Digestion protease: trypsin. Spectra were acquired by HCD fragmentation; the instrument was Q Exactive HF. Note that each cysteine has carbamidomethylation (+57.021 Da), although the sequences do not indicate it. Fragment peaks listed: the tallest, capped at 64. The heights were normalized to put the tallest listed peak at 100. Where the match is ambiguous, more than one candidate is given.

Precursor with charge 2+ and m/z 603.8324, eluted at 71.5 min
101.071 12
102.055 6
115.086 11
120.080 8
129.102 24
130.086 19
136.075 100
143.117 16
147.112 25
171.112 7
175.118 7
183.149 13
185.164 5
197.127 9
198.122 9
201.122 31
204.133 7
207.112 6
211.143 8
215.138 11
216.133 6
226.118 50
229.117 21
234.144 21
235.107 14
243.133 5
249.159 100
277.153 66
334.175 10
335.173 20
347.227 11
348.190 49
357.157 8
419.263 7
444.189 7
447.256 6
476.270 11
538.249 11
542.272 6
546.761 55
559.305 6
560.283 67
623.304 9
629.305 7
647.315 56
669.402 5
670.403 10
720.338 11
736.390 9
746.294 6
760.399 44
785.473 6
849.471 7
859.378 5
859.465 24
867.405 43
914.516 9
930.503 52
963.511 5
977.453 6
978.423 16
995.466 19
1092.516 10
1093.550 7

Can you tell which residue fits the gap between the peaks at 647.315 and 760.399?
A difference of 113.084 is observed; it matches leucine or isoleucine (L/I), residue mass 113.084.

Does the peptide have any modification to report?
No, none.

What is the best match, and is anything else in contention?
IYAVISPQMGK 99%

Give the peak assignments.
immonium Y 136.075, a2 249.159, y5 560.283, b2 277.153, y6 647.315, y9 930.503, PQ internal 226.118, b3 348.190, y7 760.399, IS internal 201.122, y1 147.112, y1-18 129.102, y8 859.465, y3 335.173, y1-17 130.086, AV-28 internal 143.117, YA internal 235.107, immonium Q 101.071, YAV internal 334.175, PQ-28 internal 198.122, PQM internal 357.157, a4 419.263, y2 204.133, SPQM internal 444.189, y6-18 629.305, AV internal 171.112, YA-28 internal 207.112, b4 447.256
Likely interfering peptide: LPQFDEELSK (2+, m/z 603.30): b2 211.143, y2 234.144, y3 347.227, y4 476.270, y6 720.338, b7 859.378, y7 867.405, y8 995.466, y9 1092.516